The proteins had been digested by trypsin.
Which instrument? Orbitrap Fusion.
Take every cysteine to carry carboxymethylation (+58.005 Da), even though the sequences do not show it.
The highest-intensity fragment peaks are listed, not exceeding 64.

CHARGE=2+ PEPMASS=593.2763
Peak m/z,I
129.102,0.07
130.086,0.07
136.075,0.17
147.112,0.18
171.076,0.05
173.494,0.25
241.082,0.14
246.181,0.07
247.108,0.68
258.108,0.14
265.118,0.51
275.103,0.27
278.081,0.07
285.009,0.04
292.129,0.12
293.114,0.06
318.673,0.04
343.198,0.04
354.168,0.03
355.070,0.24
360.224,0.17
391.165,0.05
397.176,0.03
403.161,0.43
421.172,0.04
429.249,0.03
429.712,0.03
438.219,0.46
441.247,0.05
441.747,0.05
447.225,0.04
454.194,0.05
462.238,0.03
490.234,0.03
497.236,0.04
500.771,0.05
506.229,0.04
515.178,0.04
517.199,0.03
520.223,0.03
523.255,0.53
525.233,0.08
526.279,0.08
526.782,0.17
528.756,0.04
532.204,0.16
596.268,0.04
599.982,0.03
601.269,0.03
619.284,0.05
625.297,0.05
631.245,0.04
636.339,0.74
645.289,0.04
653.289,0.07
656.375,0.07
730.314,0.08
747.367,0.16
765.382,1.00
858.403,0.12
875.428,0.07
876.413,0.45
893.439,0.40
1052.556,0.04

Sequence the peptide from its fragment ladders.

Taking the precursor at m/z 593.2763 with its charge of 2+, we get a neutral mass of 1184.538 Da.

Beginning at water plus a proton (19.018), read the y ions from the C-terminus:
y1 147.112: +128.094 = K
y2 246.181: +99.069 = V
y3 360.224: +114.043 = N
y4 523.255: +163.031 = M(+31.99)
y5 636.339: +113.084 = L/I
y6 765.382: +129.043 = E
y7 893.439: +128.057 = Q
From the last y ion up to MH+: 292.11 = a gap (could be E + Y, in either order)

From the N-terminus, the b series, with one proton (1.007) as its origin:
b2 293.114: +292.107 = a gap (could be E + Y, in either order)
b3 421.172: +128.058 = Q

These steps get as far as [gap 292.107]QELM[Dioxidation]NVK, leaving the gaps open. L is written for L/I.

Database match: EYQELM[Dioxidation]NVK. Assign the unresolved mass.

The gap of 292.107 is EY, calculated 292.106.
Calculated mass 1184.538 Da; observed 1184.538 Da.

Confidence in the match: highly likely
Peak annotations:
765.382	y6
636.339	y5
523.255	y4
265.118	a2
438.219	y7-18^2
876.413	y7-17
403.161	b3-18
893.439	y7
275.103	b2-18
147.112	y1
136.075	immonium Y
360.224	y3
532.204	b4-18
747.367	y6-18
258.108	int. QE
292.129	int. YQ
278.081	int. M[Dioxidation]N
875.428	y7-18
129.102	y1-18
130.086	y1-17
246.181	y2
293.114	b2
391.165	int. LM[Dioxidation]N
318.673	y5^2
447.225	y7^2
645.289	b5-18
343.198	y3-17
421.172	b3
506.229	y4-17
528.756	y8^2
490.234	int. LM[Dioxidation]NV